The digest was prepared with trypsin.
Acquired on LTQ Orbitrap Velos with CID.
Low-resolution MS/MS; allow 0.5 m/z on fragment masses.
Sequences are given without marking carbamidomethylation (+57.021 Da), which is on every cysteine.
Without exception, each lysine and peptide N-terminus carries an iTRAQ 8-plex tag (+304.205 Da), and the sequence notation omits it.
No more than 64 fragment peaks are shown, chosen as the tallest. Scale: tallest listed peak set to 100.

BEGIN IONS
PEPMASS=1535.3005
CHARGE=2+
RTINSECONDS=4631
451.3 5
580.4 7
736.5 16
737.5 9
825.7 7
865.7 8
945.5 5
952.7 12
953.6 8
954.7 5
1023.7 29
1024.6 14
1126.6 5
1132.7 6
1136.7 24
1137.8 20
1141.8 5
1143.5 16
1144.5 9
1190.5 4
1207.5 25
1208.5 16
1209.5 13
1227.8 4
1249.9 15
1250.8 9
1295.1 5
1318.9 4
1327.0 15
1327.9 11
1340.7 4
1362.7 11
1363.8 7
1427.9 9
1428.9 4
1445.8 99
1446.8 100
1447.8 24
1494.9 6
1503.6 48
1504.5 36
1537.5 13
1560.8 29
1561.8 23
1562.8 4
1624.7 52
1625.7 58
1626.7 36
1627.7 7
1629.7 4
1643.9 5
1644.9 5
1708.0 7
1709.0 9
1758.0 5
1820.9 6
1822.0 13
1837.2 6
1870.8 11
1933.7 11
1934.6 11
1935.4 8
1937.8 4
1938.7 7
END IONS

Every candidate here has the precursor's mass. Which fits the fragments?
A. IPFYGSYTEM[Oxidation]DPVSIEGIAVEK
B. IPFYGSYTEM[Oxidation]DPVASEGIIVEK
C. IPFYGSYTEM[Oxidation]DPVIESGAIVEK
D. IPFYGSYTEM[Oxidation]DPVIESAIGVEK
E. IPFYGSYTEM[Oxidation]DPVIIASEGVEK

E; IPFYGSYTEM[Oxidation]DPVIIASEGVEK.

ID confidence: firm
Ions assigned:
451.3,y(1)
580.4,y(2)
736.5,y(4)
737.5,y(4) M+1
825.7,b(4)
865.7,y(5)
952.7,y(6)
953.6,y(6) M+1
1023.7,y(7)
1024.6,y(7) M+1
1132.7,b(7)
1136.7,y(8)
1137.8,y(8) M+1
1249.9,y(9)
1250.8,y(9) M+1
1327.0,y(21) 2+
1362.7,b(9)
1363.8,b(9) M+1
1427.9,y(11)-H2O
1445.8,y(11)
1446.8,y(11) M+1
1560.8,y(12)
1561.8,y(12) M+1
1624.7,b(11)
1625.7,b(11) M+1
1708.0,y(13)
1709.0,y(13) M+1
1820.9,b(13)
1837.2,y(14)